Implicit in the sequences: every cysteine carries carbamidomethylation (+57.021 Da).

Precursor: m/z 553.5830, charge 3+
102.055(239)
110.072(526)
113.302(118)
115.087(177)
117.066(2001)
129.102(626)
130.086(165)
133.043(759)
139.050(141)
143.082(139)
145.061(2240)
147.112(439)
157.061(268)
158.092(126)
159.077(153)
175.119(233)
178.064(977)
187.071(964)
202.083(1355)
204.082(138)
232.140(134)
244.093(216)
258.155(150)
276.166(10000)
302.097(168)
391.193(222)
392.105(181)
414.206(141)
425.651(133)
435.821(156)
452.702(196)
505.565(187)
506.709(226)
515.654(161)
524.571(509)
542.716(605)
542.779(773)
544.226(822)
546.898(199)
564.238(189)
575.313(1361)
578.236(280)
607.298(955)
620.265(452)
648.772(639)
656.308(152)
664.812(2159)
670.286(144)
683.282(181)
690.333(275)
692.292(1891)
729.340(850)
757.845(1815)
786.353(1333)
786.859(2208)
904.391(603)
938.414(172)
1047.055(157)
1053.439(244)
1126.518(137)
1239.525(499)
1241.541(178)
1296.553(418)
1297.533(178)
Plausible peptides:
* SGGEDETRHDALDTR, probability 99%
Error: -1.2 ppm
Intensity explained: 77%
Order not fixed by the main ion series: T7-R8
Peak labels: 102.055 is Imm-E | 110.072 is Imm-H | 117.066 is a2 | 145.061 is b2 | 158.092 is y1-NH3 | 159.077 is int(GE-CO) | 175.119 is y1 | 187.071 is int(GE) | 202.083 is b3 | 244.093 is int(GGE) | 258.155 is y2-H2O | 276.166 is y2 | 302.097 is int(GED) | 391.193 is y3 | 414.206 is y7++ | 505.565 is y13+++ | 524.571 is y14+++ | 542.716 is b10++ | 542.779 is y9++ | 575.313 is y5 | 578.236 is b11++ | 607.298 is y10++ | 664.812 is y11++ | 683.282 is b13-H2O++ | 690.333 is y6 | 692.292 is b13++ | 729.340 is y12++ | 757.845 is y13++ | 786.353 is y14++ | 786.859 is y14++ iso1

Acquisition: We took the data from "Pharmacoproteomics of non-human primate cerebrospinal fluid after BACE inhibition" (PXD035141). The sample under study is from Macaca mulatta. Sample conditions: material: cerebrospinal fluid. Proteins were cut into peptides with trypsin. The measurements used Q Exactive as the mass spectrometer and HCD for fragmentation.